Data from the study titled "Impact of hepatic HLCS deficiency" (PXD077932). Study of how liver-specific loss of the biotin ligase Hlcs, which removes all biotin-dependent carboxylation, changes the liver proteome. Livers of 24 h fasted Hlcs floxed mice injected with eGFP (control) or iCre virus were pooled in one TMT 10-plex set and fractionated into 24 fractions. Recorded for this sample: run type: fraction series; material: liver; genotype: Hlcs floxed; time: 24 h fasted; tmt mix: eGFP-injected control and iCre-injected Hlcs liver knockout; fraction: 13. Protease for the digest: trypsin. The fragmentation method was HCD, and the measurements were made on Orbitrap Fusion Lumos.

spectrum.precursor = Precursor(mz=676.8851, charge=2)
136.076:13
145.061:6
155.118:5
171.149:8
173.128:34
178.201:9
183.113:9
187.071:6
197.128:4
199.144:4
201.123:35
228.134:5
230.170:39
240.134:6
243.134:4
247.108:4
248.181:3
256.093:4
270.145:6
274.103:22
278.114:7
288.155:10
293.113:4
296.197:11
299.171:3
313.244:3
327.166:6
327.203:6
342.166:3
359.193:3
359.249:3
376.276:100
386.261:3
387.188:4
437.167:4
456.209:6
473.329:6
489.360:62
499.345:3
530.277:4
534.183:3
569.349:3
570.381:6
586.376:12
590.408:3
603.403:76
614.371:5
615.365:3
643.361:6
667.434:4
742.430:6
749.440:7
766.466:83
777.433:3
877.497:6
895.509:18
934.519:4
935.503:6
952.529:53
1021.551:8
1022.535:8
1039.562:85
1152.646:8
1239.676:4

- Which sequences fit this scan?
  {"LSISGEYNLK(+229.16)": "99%"}

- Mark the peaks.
  136.076  imm. Y
145.061  SG internal
173.128  a2
183.113  b2-H2O
187.071  GE internal
201.123  b2
228.134  NL internal
230.170  tag ion
256.093  SGE-H2O internal
270.145  SIS-H2O internal
274.103  SGE internal
278.114  YN internal
288.155  SIS internal
293.113  EY internal
296.197  b3-H2O
359.249  y1-NH3
376.276  y1
387.188  ISGE internal
437.167  SGEY internal
489.360  y2
586.376  y3-NH3
603.403  y3
749.440  y4-NH3
766.466  y4
877.497  y5-H2O
895.509  y5
934.519  y6-H2O
935.503  y6-NH3
952.529  y6
1021.551  y7-H2O
1022.535  y7-NH3
1039.562  y7
1152.646  y8
1239.676  y9

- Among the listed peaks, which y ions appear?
  y1, y2, y3, y4, y5, y6, y7, y8 and y9.